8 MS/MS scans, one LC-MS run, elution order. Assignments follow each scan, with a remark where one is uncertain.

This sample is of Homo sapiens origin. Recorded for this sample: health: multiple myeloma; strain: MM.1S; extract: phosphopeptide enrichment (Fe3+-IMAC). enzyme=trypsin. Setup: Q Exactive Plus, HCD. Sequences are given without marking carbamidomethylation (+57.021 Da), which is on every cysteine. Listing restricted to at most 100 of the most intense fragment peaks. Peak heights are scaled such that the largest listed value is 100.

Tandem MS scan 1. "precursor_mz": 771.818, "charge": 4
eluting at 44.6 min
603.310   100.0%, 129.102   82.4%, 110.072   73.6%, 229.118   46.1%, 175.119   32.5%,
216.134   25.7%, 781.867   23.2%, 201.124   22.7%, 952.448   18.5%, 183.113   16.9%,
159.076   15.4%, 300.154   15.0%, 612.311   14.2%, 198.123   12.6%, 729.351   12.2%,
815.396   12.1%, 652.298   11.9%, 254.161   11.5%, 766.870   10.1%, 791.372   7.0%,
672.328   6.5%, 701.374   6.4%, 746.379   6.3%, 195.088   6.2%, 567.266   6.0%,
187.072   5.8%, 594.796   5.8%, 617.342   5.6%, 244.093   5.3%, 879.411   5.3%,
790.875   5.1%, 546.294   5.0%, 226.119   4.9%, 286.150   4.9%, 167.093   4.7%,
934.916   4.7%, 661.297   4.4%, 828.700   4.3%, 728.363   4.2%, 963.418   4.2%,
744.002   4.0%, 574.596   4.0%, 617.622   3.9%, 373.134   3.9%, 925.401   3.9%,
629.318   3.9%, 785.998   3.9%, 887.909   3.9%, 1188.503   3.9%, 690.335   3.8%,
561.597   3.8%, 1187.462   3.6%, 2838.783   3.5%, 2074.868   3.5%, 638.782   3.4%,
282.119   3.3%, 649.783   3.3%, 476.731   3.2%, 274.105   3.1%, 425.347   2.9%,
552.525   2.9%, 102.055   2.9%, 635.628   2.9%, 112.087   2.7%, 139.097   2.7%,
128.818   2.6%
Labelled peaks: 102.055 -> immonium E | 110.072 -> immonium H | 112.087 -> immonium R-NH3 | 159.076 -> int. DA-CO | 167.093 -> int. GH-CO | 175.119 -> y1 | 187.072 -> int. DA | 195.088 -> int. GH | 201.124 -> a2 | 229.118 -> b2 | 244.093 -> int. NE | 254.161 -> int. PR | 282.119 -> int. GHS | 286.150 -> y2-NH3 | 300.154 -> b3 | 373.134 -> int. NEE | 476.731 -> y9-H3PO4++ | 546.294 -> y5 | 603.310 -> y11-H3PO4++ | 617.342 -> y6 | 652.298 -> y11++ | 690.335 -> y13-H3PO4++ | 728.363 -> y7-H2O | 729.351 -> y7-NH3 | 746.379 -> y7 | 790.875 -> y15-H3PO4++ | 791.372 -> y15-H3PO4++ 13C | 815.396 -> y8-H3PO4 | 887.909 -> y17-H3PO4++ | 952.448 -> y9-H3PO4
Putative IDs:
#1 IDAS(ph)KNEEDEGHSNSSPRHS(ph)EAATAQR isolated at M+1 (35%)
#2 IDASKNEEDEGHSNSS(ph)PRHS(ph)EAATAQR isolated at M+1 (30%)
#3 IDASKNEEDEGHS(ph)NSSPRHS(ph)EAATAQR isolated at M+1 (10%)
#4 IDAS(ph)KNEEDEGHSNSS(ph)PRHSEAATAQR isolated at M+1 (5%)
Too few site-determining ions to place the modification firmly.
From protein: Heterogeneous nuclear ribonucleoprotein D0 (HNRNPD, Q14103) | Species: Homo sapiens

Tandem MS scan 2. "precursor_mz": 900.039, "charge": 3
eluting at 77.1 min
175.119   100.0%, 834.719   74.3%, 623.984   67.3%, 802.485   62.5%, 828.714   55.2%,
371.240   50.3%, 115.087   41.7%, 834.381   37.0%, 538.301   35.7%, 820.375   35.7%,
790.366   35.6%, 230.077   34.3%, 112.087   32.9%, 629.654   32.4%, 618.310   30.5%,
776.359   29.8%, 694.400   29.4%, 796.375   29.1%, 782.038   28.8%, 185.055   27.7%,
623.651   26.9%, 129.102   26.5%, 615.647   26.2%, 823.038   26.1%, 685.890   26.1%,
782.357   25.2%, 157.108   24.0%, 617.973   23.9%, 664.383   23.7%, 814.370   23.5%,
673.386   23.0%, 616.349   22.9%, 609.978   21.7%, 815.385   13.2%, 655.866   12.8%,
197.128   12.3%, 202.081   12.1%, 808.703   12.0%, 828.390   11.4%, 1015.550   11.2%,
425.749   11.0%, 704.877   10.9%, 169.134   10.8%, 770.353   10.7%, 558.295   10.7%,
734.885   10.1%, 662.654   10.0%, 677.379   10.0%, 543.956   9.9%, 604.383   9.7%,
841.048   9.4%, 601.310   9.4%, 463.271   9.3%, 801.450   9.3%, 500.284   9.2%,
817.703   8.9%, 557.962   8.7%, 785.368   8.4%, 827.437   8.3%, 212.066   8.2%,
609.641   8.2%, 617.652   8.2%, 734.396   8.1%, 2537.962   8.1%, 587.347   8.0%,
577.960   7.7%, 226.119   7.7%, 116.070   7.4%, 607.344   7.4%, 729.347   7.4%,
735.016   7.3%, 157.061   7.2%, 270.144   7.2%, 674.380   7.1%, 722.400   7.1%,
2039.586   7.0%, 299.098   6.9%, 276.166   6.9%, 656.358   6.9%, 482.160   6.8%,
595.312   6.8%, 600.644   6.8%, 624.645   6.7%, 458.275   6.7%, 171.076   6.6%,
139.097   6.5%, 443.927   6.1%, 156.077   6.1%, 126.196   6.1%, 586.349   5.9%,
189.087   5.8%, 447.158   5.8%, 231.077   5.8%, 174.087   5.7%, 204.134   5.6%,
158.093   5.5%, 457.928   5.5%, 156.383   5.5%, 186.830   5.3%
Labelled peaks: 112.087 -> immonium R-NH3 | 157.108 -> y1-H2O | 158.093 -> y1-NH3 | 175.119 -> y1 | 202.081 -> a2 | 212.066 -> b2-H2O | 226.119 -> int. PAG | 230.077 -> b2 | 299.098 -> b3-H3PO4 | 371.240 -> y3 | 425.749 -> y7++ | 500.284 -> y4 | 538.301 -> y10++ | 607.344 -> y11-H2O++ | 616.349 -> y11++ | 685.890 -> y12-NH3++ | 694.400 -> y12++
Putative IDs:
#1 DNS(ph)NS(ph)DSEGEDRRPAGPPREPVR isolated at M+1 (40%)
#2 DNS(ph)NSDS(ph)EGEDRRPAGPPREPVR isolated at M+1 (30%)
#3 DNSNS(ph)DS(ph)EGEDRRPAGPPREPVR isolated at M+1 (20%)
Too few site-determining ions to place the modification firmly.
From protein: NFATC2-interacting protein (NFATC2IP, Q8NCF5) | Species: Homo sapiens

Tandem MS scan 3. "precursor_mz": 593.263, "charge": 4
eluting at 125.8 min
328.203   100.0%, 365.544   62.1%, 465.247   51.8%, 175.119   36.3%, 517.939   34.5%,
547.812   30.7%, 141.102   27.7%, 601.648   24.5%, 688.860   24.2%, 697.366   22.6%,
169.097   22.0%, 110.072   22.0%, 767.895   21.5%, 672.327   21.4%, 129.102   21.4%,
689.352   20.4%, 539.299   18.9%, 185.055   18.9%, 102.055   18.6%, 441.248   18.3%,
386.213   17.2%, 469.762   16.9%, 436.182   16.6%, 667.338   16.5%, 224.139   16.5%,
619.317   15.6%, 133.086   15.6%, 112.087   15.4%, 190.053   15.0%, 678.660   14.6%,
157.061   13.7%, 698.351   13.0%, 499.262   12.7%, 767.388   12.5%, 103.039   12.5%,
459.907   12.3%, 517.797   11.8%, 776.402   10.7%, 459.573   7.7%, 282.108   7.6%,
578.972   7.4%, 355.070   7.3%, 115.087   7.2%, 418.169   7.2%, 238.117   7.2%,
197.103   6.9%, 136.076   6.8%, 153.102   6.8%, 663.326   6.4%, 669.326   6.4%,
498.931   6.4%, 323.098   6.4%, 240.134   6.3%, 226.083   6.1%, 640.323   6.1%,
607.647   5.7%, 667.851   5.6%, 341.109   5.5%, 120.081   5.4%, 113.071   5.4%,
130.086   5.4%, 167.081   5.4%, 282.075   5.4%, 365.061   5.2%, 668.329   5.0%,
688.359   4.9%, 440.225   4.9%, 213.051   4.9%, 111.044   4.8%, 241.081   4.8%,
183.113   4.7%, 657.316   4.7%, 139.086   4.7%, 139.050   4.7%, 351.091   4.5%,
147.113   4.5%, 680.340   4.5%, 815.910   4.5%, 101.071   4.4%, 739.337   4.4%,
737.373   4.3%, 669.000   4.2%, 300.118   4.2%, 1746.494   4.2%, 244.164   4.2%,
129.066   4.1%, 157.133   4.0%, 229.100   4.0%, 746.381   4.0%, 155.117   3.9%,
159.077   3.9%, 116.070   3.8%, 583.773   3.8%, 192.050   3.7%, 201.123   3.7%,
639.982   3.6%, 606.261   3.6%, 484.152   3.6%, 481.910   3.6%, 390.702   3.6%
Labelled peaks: 102.055 -> immonium E | 112.087 -> immonium R-NH3 | 141.102 -> a2 | 159.077 -> int. GT | 169.097 -> b2 | 175.119 -> y1 | 238.117 -> b3-H3PO4 | 282.108 -> int. PSD-H2O | 300.118 -> int. PSD | 328.203 -> y6++ | 365.544 -> y10+++ | 386.213 -> y4 | 440.225 -> int. GRPE | 441.248 -> y8++ | 465.247 -> y13+++ | 498.931 -> y14+++ | 499.262 -> y14+++ 13C | 517.939 -> y15+++ | 539.299 -> y10-NH3++ | 547.812 -> y10++ | 640.323 -> y12-NH3++ | 688.359 -> y13-H2O++ | 688.860 -> y13-NH3++ | 697.366 -> y13++ | 767.388 -> y15-H2O++ | 767.895 -> y15-NH3++ | 776.402 -> y15++
Putative IDs:
#1 APS(ph)DSS(ph)LGTPSDGRPELRGPGR isolated at M+1 (15%)
#2 APSDS(ph)S(ph)LGTPSDGRPELRGPGR isolated at M+1 (15%)
#3 APS(ph)DS(ph)SLGTPSDGRPELRGPGR isolated at M+1 (15%)
#4 APSDSS(ph)LGT(ph)PSDGRPELRGPGR isolated at M+1 (15%)
Too few site-determining ions to place the modification firmly.

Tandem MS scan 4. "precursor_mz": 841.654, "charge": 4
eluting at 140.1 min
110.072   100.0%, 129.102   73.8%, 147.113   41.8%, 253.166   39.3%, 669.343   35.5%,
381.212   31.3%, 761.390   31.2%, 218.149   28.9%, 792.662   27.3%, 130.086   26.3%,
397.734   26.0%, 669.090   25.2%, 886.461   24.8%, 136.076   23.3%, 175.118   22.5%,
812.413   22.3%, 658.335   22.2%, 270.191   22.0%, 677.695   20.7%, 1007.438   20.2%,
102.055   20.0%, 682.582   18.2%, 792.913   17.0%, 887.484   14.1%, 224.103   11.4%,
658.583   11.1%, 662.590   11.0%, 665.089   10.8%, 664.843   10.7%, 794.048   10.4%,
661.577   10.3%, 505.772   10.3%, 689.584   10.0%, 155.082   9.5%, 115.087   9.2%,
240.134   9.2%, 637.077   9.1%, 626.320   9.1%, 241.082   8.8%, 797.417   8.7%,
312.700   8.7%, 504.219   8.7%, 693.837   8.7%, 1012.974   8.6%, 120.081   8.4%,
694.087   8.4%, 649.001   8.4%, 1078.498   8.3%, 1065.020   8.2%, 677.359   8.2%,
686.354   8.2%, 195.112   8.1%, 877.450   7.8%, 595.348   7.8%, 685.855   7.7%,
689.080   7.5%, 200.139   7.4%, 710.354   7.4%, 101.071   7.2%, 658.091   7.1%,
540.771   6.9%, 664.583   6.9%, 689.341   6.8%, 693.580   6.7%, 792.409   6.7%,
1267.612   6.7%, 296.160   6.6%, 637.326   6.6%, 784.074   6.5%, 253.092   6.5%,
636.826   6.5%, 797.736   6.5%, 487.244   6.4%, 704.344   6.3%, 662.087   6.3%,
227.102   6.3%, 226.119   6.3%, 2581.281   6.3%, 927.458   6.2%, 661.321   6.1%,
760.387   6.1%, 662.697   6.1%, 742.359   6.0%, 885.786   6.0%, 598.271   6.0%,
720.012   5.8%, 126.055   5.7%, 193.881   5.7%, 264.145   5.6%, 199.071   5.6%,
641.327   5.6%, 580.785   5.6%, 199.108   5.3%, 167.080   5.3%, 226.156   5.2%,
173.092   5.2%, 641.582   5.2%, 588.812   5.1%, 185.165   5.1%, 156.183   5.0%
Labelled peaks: 102.055 -> immonium E | 110.072 -> immonium H | 129.102 -> y1-H2O | 130.086 -> y1-NH3 | 136.076 -> immonium Y | 147.113 -> y1 | 175.118 -> b3-H2O++ | 200.139 -> y2-H2O | 218.149 -> y2 | 253.166 -> b2-NH3 | 270.191 -> b2 | 296.160 -> y8+++ | 312.700 -> b5++ | 381.212 -> y3 | 397.734 -> b7-H3PO4++ | 505.772 -> b9-H3PO4++ | 595.348 -> y5 | 598.271 -> b10++ | 704.344 -> y13++ | 886.461 -> y8 | 1012.974 -> b18-H3PO4++
Putative IDs:
#1 LRPTRTS(ph)SESIYSRPGSS(ph)IPGSPGHTIYAK isolated at M+1 (20%)
#2 LRPTRTS(ph)SESIYS(ph)RPGSSIPGSPGHTIYAK isolated at M+1 (10%)
#3 LRPTRTS(ph)SESIYSRPGS(ph)SIPGSPGHTIYAK isolated at M+1 (10%)
#4 LRPTRT(ph)SSESIYSRPGSS(ph)IPGSPGHTIYAK isolated at M+1 (10%)
Too few site-determining ions to place the modification firmly.

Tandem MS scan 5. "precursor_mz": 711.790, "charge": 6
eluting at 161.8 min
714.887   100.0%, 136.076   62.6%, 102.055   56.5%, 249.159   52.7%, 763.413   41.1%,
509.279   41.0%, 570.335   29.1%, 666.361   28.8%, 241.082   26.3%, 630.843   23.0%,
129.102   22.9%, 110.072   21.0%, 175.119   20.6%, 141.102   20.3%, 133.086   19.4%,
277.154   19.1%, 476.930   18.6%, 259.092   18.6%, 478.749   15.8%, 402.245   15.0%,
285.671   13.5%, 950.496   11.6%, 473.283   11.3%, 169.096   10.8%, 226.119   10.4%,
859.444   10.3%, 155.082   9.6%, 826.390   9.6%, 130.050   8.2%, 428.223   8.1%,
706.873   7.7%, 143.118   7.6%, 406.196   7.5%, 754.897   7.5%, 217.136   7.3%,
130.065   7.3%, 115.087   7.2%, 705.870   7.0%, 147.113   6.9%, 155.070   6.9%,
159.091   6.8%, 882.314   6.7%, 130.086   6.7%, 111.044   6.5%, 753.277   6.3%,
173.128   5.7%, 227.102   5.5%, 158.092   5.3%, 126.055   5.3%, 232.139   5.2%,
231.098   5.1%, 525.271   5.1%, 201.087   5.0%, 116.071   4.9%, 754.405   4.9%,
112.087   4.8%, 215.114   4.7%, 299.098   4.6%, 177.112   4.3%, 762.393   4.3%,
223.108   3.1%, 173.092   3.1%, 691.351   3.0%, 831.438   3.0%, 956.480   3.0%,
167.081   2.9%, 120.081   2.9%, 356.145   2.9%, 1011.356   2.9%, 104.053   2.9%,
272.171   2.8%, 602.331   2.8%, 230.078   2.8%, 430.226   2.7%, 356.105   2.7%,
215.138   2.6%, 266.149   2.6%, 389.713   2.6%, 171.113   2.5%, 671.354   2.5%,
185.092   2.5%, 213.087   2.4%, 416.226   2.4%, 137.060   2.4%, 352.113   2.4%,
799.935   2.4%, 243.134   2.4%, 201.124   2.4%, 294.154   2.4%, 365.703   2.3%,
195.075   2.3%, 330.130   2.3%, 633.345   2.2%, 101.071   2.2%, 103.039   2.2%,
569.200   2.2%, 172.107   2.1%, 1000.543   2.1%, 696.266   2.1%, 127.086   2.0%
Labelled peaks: 102.055 -> immonium E | 110.072 -> immonium H | 112.087 -> immonium R-NH3 | 127.086 -> int. GP-CO | 136.076 -> immonium Y | 141.102 -> int. AP-CO | 143.118 -> int. GL-CO | 155.082 -> int. GP | 158.092 -> y1-NH3 | 169.096 -> int. AP | 171.113 -> int. GL | 173.092 -> int. AE-CO | 175.119 -> y1 | 201.087 -> int. AE | 215.114 -> y2-NH3 | 215.138 -> int. LE-CO | 226.119 -> int. PAG | 227.102 -> int. PE | 230.078 -> int. DN | 231.098 -> int. EE-CO | 232.139 -> y2 | 241.082 -> int. EE-H2O | 243.134 -> int. LE | 249.159 -> a2 | 259.092 -> int. EE | 266.149 -> int. APP | 277.154 -> b2 | 285.671 -> y6++ | 330.130 -> int. AEE | 389.713 -> y8-H2O++ | 402.245 -> y4 | 406.196 -> b3 | 473.283 -> y5 | 476.930 -> y15+++ | 509.279 -> y16+++ | 570.335 -> y6 | 602.331 -> y12++ | 630.843 -> y13++ | 666.361 -> y14++ | 714.887 -> y15++ | 754.405 -> y16-H2O++ | 754.897 -> y16-NH3++ | 763.413 -> y16++ | 950.496 -> y10
Putative IDs:
#1 YLEEDNS(ph)DES(ph)DAEGEHGDGAEEEAPPAGPRPGPEPAGLGR isolated at M+2 (85%)
Modifications: phosphorylation on S7 and phosphorylation on S10 | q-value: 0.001 | From protein: Protein unc-93 homolog B1 (UNC93B1, Q9H1C4) | Species: Homo sapiens

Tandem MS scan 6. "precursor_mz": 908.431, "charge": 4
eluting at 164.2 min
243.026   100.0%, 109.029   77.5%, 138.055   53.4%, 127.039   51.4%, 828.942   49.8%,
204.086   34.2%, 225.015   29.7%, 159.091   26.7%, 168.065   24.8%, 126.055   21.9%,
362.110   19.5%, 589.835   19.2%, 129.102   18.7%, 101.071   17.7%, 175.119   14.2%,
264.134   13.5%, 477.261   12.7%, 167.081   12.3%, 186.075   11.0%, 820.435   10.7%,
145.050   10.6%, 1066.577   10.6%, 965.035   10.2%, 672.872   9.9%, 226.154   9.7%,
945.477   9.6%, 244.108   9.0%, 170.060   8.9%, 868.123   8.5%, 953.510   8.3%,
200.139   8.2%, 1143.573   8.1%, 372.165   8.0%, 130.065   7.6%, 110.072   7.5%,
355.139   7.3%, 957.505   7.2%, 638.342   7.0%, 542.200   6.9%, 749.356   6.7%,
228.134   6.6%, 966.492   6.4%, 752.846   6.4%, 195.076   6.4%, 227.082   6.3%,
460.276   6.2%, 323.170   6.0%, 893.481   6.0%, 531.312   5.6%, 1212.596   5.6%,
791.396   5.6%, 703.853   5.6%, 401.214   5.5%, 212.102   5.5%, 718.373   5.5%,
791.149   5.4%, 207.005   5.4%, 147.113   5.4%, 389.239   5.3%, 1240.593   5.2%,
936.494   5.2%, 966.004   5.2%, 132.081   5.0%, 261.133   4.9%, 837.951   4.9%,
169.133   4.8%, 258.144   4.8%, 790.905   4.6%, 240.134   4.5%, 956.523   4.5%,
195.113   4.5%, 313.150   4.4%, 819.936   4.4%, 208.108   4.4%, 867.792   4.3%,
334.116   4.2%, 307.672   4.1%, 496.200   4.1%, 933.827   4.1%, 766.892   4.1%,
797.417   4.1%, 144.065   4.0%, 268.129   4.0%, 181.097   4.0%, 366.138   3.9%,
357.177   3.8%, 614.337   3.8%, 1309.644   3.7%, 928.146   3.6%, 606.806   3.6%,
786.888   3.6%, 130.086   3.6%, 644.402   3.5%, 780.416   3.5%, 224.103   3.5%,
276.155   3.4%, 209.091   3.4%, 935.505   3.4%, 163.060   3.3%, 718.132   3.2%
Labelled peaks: 101.071 -> immonium Q | 159.091 -> immonium W | 175.119 -> y1 | 244.108 -> b2 | 307.672 -> y5++ | 355.139 -> b3-NH3 | 372.165 -> b3 | 401.214 -> y3 | 477.261 -> y8++ | 589.835 -> y10++ | 614.337 -> y5 | 672.872 -> y12-H3PO4++ | 780.416 -> y14-H3PO4++ | 828.942 -> y15-H3PO4++ | 935.505 -> y8-H2O | 936.494 -> y8-NH3 | 953.510 -> y8
Putative IDs:
#1 WGQPPS(ph)PTPVPRPPDADPNTPS(ph)PKPLEGRPER isolated at M+1 (55%)
#2 WGQPPSPT(ph)PVPRPPDADPNTPS(ph)PKPLEGRPER isolated at M+1 (30%)
Too few site-determining ions to place the modification firmly.
From protein: Chromodomain-helicase-DNA-binding protein 4 (CHD4, Q14839) | Species: Homo sapiens

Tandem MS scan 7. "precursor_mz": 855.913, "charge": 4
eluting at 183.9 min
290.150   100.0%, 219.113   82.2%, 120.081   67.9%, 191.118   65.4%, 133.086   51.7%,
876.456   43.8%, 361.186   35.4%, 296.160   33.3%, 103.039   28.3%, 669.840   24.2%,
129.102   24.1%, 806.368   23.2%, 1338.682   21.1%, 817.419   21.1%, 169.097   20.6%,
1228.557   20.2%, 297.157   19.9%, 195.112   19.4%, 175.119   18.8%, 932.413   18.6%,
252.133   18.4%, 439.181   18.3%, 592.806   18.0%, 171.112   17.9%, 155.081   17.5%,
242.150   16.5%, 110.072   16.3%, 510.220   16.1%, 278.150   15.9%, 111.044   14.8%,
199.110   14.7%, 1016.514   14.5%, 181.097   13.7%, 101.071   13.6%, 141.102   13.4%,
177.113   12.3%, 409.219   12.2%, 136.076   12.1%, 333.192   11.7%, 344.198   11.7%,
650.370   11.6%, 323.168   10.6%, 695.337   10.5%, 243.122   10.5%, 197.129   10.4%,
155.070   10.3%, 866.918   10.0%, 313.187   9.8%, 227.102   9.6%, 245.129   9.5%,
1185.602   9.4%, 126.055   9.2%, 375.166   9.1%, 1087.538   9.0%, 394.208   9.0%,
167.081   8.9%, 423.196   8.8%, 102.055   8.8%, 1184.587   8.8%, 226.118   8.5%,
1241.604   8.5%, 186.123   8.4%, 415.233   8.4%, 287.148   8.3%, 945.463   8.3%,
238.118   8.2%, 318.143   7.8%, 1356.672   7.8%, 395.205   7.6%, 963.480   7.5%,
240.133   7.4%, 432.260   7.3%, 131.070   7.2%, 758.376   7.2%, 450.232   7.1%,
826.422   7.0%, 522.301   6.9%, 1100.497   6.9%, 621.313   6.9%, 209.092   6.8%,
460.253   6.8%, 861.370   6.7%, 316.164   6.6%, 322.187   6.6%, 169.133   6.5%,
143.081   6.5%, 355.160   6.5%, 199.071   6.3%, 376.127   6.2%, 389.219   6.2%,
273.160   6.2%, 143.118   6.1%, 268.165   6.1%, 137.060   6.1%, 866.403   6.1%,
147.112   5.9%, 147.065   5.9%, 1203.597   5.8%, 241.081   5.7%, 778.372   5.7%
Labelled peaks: 101.071 -> immonium Q | 102.055 -> immonium E | 110.072 -> immonium H | 120.081 -> immonium F | 141.102 -> int. AP-CO | 143.081 -> int. AA | 143.118 -> int. AV-CO | 155.081 -> int. PG | 169.097 -> int. AP | 169.133 -> int. VP-CO | 171.112 -> int. AV | 175.119 -> y1 | 191.118 -> a2 | 195.112 -> int. PP | 197.129 -> int. VP | 209.092 -> int. PE-H2O | 219.113 -> b2 | 226.118 -> int. QP | 227.102 -> int. PE | 240.133 -> int. APA | 242.150 -> int. QL | 252.133 -> int. PGP | 268.165 -> int. AVP | 278.150 -> int. PPT-H2O | 290.150 -> b3 | 296.160 -> int. PPT | 297.157 -> int. PAQ | 322.187 -> y2 | 323.168 -> int. QPP | 333.192 -> a4 | 355.160 -> int. PEQ | 361.186 -> b4 | 389.219 -> int. FAAV | 394.208 -> int. PAQP | 409.219 -> y3 | 423.196 -> int. PTSH | 432.260 -> a5 | 439.181 -> int. PPED | 450.232 -> int. PPTPG | 460.253 -> b5 | 510.220 -> int. PPEDA | 522.301 -> y4 | 592.806 -> y11-H3PO4++ | 621.313 -> y12-H3PO4++ | 669.840 -> y13-H3PO4++ | 817.419 -> y16-H3PO4++ | 866.403 -> y16++ | 876.456 -> y7 | 1016.514 -> y9-H3PO4 | 1338.682 -> y13-H3PO4
Putative IDs:
#1 AFAAVPTSHPPEDAPAQPPTPGPAAS(ph)PEQLSFR isolated at M+2 (99%)
Modifications: phosphorylation on S26 | From protein: Protein scribble homolog (SCRIB, Q14160) | Species: Homo sapiens

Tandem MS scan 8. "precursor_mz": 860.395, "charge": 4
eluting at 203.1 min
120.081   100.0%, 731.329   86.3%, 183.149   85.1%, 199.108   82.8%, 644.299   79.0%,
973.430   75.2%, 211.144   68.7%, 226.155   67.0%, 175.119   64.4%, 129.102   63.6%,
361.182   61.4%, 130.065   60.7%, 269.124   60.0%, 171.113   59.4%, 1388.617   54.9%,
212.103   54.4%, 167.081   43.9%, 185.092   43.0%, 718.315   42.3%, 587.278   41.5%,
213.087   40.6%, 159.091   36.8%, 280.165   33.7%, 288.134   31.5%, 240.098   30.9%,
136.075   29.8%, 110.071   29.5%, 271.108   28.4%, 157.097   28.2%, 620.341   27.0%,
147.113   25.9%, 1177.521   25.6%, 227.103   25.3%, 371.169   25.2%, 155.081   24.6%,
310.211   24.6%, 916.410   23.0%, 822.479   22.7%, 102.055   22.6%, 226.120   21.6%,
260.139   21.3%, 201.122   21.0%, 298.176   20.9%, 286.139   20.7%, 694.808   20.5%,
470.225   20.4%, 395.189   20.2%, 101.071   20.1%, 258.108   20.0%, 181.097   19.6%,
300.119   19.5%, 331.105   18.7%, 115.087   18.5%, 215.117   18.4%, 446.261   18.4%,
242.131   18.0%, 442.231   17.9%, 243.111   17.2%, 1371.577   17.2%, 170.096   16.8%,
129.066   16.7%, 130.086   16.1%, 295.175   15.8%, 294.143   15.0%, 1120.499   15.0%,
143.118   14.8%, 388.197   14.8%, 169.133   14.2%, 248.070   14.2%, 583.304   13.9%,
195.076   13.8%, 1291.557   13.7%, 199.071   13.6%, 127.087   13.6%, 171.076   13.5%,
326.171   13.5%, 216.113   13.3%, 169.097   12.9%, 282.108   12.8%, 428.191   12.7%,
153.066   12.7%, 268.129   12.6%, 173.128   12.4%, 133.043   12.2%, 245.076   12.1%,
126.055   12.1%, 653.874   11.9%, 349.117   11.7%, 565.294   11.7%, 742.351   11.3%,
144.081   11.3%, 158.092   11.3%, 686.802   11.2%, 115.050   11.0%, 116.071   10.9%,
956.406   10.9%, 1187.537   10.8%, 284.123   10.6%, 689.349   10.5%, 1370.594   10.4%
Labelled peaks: 101.071 -> immonium Q | 102.055 -> immonium E | 120.081 -> immonium F | 133.043 -> immonium C(cam) | 158.092 -> y1-NH3 | 159.091 -> immonium W | 175.119 -> y1 | 181.097 -> y3++ | 260.139 -> a2 | 269.124 -> int. PNG | 282.108 -> int. PDS-H2O | 284.123 -> int. GPE | 288.134 -> b2 | 294.143 -> y5++ | 300.119 -> int. PDS | 326.171 -> int. PLD | 331.105 -> int. SCT-H2O | 349.117 -> int. SCT | 361.182 -> y3 | 470.225 -> int. PDSGL | 583.304 -> int. PDSGLL | 587.278 -> y5 | 644.299 -> y6 | 694.808 -> y14++ | 718.315 -> int. PKS(ph)PLD | 731.329 -> y7 | 742.351 -> y15-H2O++ | 916.410 -> y9 | 956.406 -> y10-NH3 | 973.430 -> y10 | 1120.499 -> y11 | 1177.521 -> y12 | 1291.557 -> y13 | 1370.594 -> y14-H2O | 1371.577 -> y14-NH3 | 1388.617 -> y14
Putative IDs:
#1 WTPKS(ph)PLDPDSGLLSCTLPNGFGGQSGPEGER isolated at M+2 (85%)
Modifications: phosphorylation on S5 | From protein: Sentrin-specific protease 3 (SENP3, Q9H4L4) | Species: Homo sapiens